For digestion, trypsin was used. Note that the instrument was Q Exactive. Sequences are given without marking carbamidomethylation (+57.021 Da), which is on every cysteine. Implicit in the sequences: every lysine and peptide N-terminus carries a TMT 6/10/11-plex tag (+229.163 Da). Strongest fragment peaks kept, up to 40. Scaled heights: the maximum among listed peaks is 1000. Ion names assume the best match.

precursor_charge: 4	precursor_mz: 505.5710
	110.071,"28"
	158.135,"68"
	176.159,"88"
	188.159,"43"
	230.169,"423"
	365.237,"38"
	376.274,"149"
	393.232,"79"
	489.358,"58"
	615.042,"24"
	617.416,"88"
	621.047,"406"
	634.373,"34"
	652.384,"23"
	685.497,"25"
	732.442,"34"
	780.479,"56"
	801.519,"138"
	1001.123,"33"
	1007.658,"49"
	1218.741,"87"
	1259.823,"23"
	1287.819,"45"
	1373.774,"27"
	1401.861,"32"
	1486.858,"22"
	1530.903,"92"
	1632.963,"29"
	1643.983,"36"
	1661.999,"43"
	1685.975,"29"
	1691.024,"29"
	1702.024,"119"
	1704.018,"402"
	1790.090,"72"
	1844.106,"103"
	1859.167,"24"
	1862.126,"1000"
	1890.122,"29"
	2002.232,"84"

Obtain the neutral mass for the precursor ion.
In daltons, 2018.255, from (m/z − 1.00728) × 4.

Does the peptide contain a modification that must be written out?
No modifications to list.

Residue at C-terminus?
Lysine (K)

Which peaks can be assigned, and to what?
y1+ +K 376.274
y2+ +L 489.358
y4+ +NE 732.442
y6+ +KE 1218.741
y8+ +KD 1691.024
b3+ +VKD 801.519
b5+ +KE 1287.819
b6+ +N 1401.861
b7+ +E 1530.903
b8+ +L 1643.983
a5+ 1259.823
whole tag 230.169

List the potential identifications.
VKDKENELK
Confidence: 99%
Not ruled out: none

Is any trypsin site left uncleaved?
Yes; the enzyme missed 2, after K2 and K4.